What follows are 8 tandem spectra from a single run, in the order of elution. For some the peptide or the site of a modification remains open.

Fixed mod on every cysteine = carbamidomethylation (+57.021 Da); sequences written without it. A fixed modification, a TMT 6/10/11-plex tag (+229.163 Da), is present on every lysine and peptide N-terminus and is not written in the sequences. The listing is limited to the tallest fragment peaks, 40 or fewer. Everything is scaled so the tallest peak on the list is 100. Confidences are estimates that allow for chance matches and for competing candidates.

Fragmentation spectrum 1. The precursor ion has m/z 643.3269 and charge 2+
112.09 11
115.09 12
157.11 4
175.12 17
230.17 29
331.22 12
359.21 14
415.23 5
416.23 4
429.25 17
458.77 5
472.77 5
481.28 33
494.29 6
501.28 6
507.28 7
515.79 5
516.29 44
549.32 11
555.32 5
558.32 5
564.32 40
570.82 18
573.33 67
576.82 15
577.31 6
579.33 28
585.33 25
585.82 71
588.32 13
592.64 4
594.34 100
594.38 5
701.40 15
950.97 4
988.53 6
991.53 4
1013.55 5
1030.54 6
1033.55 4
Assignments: 112.09 = R-NH3 immonium, 157.11 = y1-H2O, 175.12 = y1, 230.17 = cleaved tag, 331.22 = a1, 359.21 = b1, 415.23 = y8-H3PO4^2, 416.23 = b2, 429.25 = b6^2, 472.77 = b7^2, 507.28 = b8-H3PO4^2, 588.32 = b4, 594.34 = parent-H3PO4^2, 701.40 = b5, 1013.55 = b8-H3PO4
First choice: EGATLRSS(ph)R
ID confidence: 85%
Next best: EGATLRS(ph)SR (confidence 15%)
Modifications: phosphorylation on S8; Chemical formula: C46[13C]4H90N16[15N]O20P; Backbone bonds with an ion: 7 of 8; Measured neutral mass: 1284.639 Da

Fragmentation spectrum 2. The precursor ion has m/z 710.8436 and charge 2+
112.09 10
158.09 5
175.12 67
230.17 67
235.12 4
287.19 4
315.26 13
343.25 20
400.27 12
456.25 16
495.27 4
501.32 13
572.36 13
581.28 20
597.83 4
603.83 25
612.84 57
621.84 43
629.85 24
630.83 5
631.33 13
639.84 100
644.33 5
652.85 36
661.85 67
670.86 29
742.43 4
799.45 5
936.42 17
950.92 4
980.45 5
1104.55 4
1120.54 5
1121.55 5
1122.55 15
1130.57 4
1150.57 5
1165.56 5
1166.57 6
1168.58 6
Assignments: 112.09 = R-NH3 immonium, 158.09 = y1-NH3, 175.12 = y1, 230.17 = cleaved tag, 315.26 = a1, 343.25 = b1, 400.27 = b2, 501.32 = b3, 572.36 = b4, 581.28 = y5, 661.85 = parent-H3PO4^2, 742.43 = b6-H3PO4, 799.45 = b7-H3PO4, 980.45 = y10-H3PO4
First choice: LGTATS(ph)GPHDR
ID confidence: 85%
Next best: LGTAT(ph)SGPHDR (confidence 10%)
Modifications: phosphorylation on S6; Chemical formula: C53[13C]4H95N17[15N]O22P; Backbone bonds with an ion: 6 of 10; Measured neutral mass: 1419.673 Da

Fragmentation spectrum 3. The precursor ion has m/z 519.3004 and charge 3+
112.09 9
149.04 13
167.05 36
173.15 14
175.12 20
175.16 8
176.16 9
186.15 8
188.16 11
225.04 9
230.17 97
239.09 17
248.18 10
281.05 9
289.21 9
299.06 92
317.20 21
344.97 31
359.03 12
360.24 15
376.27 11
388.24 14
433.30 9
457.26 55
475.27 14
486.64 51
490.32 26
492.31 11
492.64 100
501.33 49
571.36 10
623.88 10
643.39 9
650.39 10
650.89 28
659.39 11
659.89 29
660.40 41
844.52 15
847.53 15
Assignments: 230.17 = cleaved tag, 289.21 = a1, 317.20 = b1, 360.24 = a2, 376.27 = y1, 388.24 = b2, 433.30 = y2, 457.26 = b3-H3PO4, 486.64 = parent-H3PO4^3, 490.32 = y3, 501.33 = y6^2, 571.36 = y8-H3PO4^2
First choice: SAS(ph)PGKGGK
ID confidence: 99%
Modifications: phosphorylation on S3; Chemical formula: C56[13C]12H118N14[15N]3O21P; Backbone bonds with an ion: 6 of 8; Measured neutral mass: 1554.879 Da

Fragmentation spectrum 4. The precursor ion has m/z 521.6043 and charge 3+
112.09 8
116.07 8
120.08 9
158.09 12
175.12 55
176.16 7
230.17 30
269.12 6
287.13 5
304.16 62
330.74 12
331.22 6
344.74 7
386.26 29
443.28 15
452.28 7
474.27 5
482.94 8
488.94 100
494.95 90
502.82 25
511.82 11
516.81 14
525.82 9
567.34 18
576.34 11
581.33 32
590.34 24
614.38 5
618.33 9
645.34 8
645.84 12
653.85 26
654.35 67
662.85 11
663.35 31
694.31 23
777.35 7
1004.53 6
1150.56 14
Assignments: 112.09 = R-NH3 immonium, 120.08 = F immonium, 158.09 = y1-NH3, 175.12 = y1, 230.17 = cleaved tag, 287.13 = y2-NH3, 304.16 = y2, 331.22 = b1, 344.74 = b2^2, 386.26 = b3-H3PO4^2, 443.28 = b5-H3PO4^2, 488.94 = parent-H3PO4^3, 516.81 = b6-H3PO4^2, 581.33 = b7-H3PO4^2, 694.31 = y6, 777.35 = y7-H3PO4
First choice: TKT(ph)GGFEER
ID confidence: 99%
Modifications: phosphorylation on T3; Chemical formula: C59[13C]8H110N15[15N]2O23P; Backbone bonds with an ion: 5 of 8; Measured neutral mass: 1561.791 Da

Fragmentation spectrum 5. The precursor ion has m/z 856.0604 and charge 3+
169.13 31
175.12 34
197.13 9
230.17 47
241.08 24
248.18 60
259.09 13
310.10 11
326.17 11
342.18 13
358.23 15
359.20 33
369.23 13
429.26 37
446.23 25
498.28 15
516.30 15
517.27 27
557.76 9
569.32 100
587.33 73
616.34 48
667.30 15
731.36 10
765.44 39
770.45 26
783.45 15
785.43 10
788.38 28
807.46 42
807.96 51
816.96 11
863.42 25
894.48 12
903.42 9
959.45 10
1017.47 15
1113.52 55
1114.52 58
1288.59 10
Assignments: 169.13 = int PV-CO, 175.12 = y1, 197.13 = int PV, 230.17 = cleaved tag, 241.08 = int EE-H2O, 259.09 = int EE, 326.17 = int PVE, 342.18 = y3-NH3, 358.23 = b1, 359.20 = y3, 429.26 = b2, 446.23 = y4, 498.28 = b3-H2O, 516.30 = b3, 517.27 = y5, 569.32 = b4-H2O, 587.33 = b4, 616.34 = y6, 731.36 = y7, 765.44 = b6-H2O, 783.45 = b6, 788.38 = y8, 894.48 = b7-H2O, 959.45 = y10, 1113.52 = y12, 1114.52 = y12 M+1
First choice: QASAPVEESASS(ph)PGGNGDVASPSR
ID confidence: 35%
Next best: QAS(ph)APVEESASSPGGNGDVASPSR (confidence 35%); QASAPVEES(ph)ASSPGGNGDVASPSR (confidence 15%); QASAPVEESAS(ph)SPGGNGDVASPSR (confidence 5%)
Measured neutral mass: 2565.159 Da

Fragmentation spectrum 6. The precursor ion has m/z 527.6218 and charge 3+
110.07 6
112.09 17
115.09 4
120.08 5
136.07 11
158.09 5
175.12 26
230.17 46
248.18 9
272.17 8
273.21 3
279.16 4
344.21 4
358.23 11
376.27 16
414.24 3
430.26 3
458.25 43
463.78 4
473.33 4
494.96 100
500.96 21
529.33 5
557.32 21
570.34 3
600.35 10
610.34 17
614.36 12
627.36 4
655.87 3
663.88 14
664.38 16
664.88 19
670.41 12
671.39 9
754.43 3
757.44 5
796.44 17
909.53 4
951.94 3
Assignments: 112.09 = R-NH3 immonium, 158.09 = y1-NH3, 175.12 = y1, 230.17 = cleaved tag, 344.21 = b1, 414.24 = y4-H3PO4, 430.26 = a2, 458.25 = b2, 463.78 = y9-H3PO4^2, 494.96 = parent-H3PO4^3, 529.33 = a3, 557.32 = b3, 670.41 = b4, 757.44 = b5
First choice: NNVLSVGRLS(ph)GR
ID confidence: 98%
Modifications: phosphorylation on S10; Chemical formula: C60[13C]4H115N21[15N]O22P; Backbone bonds with an ion: 6 of 11; Measured neutral mass: 1579.844 Da

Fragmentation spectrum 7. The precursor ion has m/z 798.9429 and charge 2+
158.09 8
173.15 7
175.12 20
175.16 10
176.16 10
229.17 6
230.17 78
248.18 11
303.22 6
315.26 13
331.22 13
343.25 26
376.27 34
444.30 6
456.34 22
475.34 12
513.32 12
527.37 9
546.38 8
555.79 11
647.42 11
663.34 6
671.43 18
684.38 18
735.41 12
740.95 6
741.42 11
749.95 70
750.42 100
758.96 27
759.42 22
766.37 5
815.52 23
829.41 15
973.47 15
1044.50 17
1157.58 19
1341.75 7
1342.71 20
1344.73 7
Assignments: 230.17 = cleaved tag, 303.22 = a1, 331.22 = b1, 376.27 = y1, 444.30 = b2, 475.34 = y2, 513.32 = b3-H3PO4, 546.38 = y3, 647.42 = y4, 684.38 = b5-H3PO4, 749.95 = parent-H3PO4^2, 815.52 = y6
First choice: TLS(ph)GNPATAVK
ID confidence: 99%
Modifications: phosphorylation on S3; Chemical formula: C61[13C]8H120N15[15N]2O23P; Backbone bonds with an ion: 7 of 10; Measured neutral mass: 1595.871 Da

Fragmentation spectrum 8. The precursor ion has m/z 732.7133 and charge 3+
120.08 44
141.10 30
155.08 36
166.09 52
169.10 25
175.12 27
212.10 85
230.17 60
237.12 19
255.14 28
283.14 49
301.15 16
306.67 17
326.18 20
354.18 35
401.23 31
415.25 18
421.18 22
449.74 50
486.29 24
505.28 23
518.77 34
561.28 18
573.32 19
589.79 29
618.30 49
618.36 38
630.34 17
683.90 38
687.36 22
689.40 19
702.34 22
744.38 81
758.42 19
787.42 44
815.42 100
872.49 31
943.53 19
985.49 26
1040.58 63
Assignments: 175.12 = y1, 230.17 = cleaved tag, 505.28 = b3, 618.36 = b4, 689.40 = b5, 758.42 = b6-H3PO4, 872.49 = y10, 943.53 = y11, 1040.58 = y12
First choice: STSIAS(ph)ASAAPAGGAVATAVAR
ID confidence: 70%
Next best: STSIASAS(ph)AAPAGGAVATAVAR (confidence 20%)
Measured neutral mass: 2195.118 Da

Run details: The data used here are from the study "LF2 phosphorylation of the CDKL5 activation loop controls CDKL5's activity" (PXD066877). The sample derives from Chlamydomonas reinhardtii. Sample details: method: TMT 6-plex, Q Exactive Plus. Digested with trypsin. MS2 fragmentation method: HCD.